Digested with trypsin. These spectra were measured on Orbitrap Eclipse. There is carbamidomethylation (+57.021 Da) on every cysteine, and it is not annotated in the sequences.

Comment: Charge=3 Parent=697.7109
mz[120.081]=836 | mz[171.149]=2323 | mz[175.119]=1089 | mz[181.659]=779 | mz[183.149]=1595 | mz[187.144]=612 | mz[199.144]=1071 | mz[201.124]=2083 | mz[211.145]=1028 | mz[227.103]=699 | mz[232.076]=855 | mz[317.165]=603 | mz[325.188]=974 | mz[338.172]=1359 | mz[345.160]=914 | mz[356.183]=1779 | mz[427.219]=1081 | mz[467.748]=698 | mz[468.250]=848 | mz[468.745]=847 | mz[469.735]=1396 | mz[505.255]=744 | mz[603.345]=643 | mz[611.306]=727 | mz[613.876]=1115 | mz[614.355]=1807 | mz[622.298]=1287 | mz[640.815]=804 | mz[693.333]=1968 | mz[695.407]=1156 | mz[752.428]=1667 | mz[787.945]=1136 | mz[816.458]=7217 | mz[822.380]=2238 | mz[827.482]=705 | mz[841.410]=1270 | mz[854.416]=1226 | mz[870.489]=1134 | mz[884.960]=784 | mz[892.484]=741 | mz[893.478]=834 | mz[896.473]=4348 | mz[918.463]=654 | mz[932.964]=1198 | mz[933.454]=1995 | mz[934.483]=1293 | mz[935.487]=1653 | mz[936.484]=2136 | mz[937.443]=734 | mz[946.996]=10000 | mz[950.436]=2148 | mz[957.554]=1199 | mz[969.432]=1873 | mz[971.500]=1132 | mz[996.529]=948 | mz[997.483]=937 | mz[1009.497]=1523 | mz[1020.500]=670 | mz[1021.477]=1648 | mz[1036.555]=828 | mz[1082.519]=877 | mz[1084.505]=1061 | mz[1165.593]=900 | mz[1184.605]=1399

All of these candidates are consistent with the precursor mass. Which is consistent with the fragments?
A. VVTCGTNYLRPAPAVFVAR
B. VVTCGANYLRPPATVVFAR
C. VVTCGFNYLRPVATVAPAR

Option B: VVTCGANYLRPPATVVFAR. Ion matches (b and y): 7 for A, 11 for B and 8 for C.

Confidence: 99%
Peaks accounted for: 120.081 is immonium F, 171.149 is a2, 175.119 is y1, 199.144 is b2, 613.876 is y11 2+, 695.407 is y12 2+, 752.428 is y13 2+, 787.945 is y14 2+, 816.458 is y15 2+, 896.473 is y16 2+, 946.996 is y17 2+, 957.554 is y9, 996.529 is y18 2+